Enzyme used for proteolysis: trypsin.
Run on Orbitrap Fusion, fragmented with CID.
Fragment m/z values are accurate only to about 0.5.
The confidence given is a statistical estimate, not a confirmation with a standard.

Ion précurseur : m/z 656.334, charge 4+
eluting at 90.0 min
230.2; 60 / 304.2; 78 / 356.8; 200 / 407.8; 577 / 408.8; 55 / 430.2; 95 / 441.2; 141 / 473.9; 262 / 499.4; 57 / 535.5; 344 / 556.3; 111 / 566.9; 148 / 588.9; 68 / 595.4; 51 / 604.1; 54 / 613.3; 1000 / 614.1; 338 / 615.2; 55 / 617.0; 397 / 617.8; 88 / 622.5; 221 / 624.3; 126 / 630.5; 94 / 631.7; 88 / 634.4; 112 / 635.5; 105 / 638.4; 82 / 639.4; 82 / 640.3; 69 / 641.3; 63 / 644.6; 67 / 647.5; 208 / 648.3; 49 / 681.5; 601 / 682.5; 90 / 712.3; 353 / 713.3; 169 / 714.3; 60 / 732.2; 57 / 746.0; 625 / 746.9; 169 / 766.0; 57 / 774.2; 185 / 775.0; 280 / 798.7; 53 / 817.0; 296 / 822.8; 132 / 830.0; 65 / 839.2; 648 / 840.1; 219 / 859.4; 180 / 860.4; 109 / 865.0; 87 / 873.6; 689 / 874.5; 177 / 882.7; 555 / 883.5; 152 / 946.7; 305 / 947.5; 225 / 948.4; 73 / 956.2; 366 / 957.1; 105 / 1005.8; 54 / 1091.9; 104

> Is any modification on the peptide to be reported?
Yes. The peptide carries the following: a TMT 6/10/11-plex tag on the N-terminus and a TMT 6/10/11-plex tag on K4.

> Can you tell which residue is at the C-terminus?
Arginine, symbol R.

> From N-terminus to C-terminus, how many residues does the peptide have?
20 residues long.

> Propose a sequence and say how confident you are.
[TMT6plex]-VGAK[TMT6plex]PSAYEEGESFVGDHER, probability 99%

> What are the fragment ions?
m/z 613.3: y5
m/z 873.6: b13-H2O++
m/z 839.2: b12++
m/z 746.0: b10++
m/z 681.5: b9++
m/z 407.8: b4++
m/z 882.7: b13++
m/z 617.0: b8++
m/z 956.2: b14++
m/z 712.3: y6
m/z 535.5: b7++
m/z 614.1: y5 isotope
m/z 946.7: y8
m/z 817.0: b19+++
m/z 473.9: y8++
m/z 947.5: y8 isotope
m/z 622.5: y11-H2O++
m/z 356.8: y6++
m/z 859.4: y7
m/z 713.3: y6 isotope
m/z 566.9: y10++
m/z 441.2: y3
m/z 556.3: y4
m/z 860.4: y7 isotope
m/z 1091.9: b17++
m/z 430.2: y7++
m/z 304.2: y2
m/z 830.0: b12-H2O++
m/z 1005.8: b15++
m/z 595.4: y5-H2O

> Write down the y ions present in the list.
y2, y3, y4, y5, y6, y7, y8 and y10.

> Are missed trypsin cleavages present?
No site was missed.

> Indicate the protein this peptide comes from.
Actin remodeling regulator NHS (NHS, Q6T4R5), residues 521 to 540.

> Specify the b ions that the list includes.
b4, b7, b8, b9, b10, b12, b13, b14, b15, b17 and b19.